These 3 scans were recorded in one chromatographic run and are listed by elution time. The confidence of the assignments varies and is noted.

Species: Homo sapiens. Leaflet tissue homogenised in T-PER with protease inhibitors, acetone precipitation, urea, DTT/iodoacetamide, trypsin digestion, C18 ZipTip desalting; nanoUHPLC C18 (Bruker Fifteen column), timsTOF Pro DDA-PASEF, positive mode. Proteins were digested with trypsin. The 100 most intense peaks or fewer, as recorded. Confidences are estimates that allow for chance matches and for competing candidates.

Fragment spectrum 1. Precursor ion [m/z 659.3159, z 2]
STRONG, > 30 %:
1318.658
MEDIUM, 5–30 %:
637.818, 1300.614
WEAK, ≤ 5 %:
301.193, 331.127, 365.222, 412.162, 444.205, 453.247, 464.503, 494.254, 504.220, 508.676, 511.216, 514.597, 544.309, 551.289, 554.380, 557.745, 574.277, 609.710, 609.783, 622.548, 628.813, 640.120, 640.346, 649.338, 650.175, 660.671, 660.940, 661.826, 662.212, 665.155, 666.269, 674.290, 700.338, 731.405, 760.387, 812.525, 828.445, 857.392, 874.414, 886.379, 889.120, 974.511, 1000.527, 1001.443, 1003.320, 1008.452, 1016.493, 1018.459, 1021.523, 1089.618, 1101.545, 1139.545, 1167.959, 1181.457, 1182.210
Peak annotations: 331.127 [b3+] | 365.222 [y3+] | 444.205 [b4+] | 494.254 [y8++] | 504.220 [b9-NH3++] | 760.387 [y6+] | 857.392 [y7-NH3+] | 874.414 [y7+] | 1101.545 [y9+]
Peptide: SENINH[+57.0215]NSAFK (very low)

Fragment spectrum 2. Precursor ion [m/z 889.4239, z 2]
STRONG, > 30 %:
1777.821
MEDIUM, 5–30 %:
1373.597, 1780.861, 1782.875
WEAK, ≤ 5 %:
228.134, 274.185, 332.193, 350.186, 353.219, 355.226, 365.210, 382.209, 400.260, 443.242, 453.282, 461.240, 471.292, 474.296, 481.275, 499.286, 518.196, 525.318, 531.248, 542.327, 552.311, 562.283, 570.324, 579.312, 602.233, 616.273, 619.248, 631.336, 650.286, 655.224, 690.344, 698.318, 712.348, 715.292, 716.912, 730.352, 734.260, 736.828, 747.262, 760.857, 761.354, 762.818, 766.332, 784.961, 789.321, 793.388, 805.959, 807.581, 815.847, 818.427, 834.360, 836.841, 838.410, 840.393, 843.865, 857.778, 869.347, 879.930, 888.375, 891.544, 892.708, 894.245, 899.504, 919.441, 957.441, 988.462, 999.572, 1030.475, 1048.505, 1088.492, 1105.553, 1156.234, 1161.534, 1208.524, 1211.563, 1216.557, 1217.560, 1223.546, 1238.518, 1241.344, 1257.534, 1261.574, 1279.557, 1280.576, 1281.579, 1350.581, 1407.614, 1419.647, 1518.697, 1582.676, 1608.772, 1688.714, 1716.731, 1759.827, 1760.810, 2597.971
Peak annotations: 332.193 [y3+] | 353.219 [b4-H2O+] | 461.240 [y4+] | 471.292 [a6+] | 481.275 [b6-H2O+] | 499.286 [b6+] | 542.327 [a7+] | 552.311 [b7-H2O+] | 562.283 [y5+] | 570.324 [b7+] | 690.344 [y6+] | 712.348 [b8-H2O+] | 730.352 [b8+] | 760.857 [y14++] | 919.441 [y8+] | 1030.475 [y9-H2O+] | 1088.492 [b11+] | 1208.524 [y10+] | 1216.557 [b12+] | 1217.560 [b12+ isotope] | 1279.557 [y11+] | 1350.581 [y12+] | 1407.614 [y13+]
Peptide: LGSLGAAC[+57.0215]EQTQTEGAK[+57.0215] (very low); or LGSLGAAC[+57.0215]EQTQTE[+57.0215]GAK (very low)
Too few site-determining ions to place the modification firmly.

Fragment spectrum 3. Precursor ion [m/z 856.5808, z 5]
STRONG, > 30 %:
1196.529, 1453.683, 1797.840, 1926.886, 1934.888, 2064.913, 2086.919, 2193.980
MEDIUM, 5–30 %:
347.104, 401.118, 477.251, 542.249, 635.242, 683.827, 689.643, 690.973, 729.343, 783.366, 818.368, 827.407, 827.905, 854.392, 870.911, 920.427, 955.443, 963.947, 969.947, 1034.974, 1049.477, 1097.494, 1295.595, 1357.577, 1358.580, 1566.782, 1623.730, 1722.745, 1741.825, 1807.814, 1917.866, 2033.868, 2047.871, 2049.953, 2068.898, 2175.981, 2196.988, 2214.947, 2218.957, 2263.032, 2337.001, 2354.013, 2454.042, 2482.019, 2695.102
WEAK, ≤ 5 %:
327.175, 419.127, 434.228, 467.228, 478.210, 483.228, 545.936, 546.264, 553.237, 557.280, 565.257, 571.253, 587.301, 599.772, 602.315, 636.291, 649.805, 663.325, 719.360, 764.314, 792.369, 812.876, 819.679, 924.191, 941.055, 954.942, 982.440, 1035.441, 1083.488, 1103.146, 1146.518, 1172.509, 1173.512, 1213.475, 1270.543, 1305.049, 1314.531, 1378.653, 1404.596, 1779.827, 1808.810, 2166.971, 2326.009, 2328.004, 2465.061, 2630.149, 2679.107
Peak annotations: 347.104 [internal-C[+57.0215]EG] | 419.127 [internal-EEC[+57.0215]] | 477.251 [b4+] | 478.210 [b7++] | 542.249 [b8++] | 663.325 [b5+] | 783.366 [y13++] | 792.369 [b6+] | 818.368 [y14-NH3++] | 955.443 [b7+] | 1083.488 [b8+] | 1097.494 [b17++] | 1172.509 [y20++] | 1270.543 [b20++] | 1305.049 [b21-H2O++] | 1357.577 [b22++] | 1623.730 [b12+] | 1722.745 [y15-NH3+] | 1779.827 [y16-NH3+] | 1807.814 [b14+] | 1808.810 [b14+ isotope] | 1917.866 [b15-H2O+] | 2047.871 [b16-NH3+] | 2064.913 [b16+] | 2068.898 [y18-NH3+] | 2175.981 [b17-H2O+] | 2193.980 [b17+] | 2214.947 [y19+] | 2326.009 [y20-H2O+] | 2337.001 [b18-NH3+] | 2354.013 [b18+] | 2454.042 [y21-H2O+] | 2465.061 [b19-H2O+]
Peptide: GKQYWEYQFQHQPSQEEC[+57.0215]EGSSLSAVFEHFAM[+15.9949]MQ[-17.0265]R (very low); or GKQYWEYQFQHQPSQEEC[+57.0215]EGSSLSAVFEHFAMM[+15.9949]Q[-17.0265]R (very low)
Too few site-determining ions to place the modification firmly.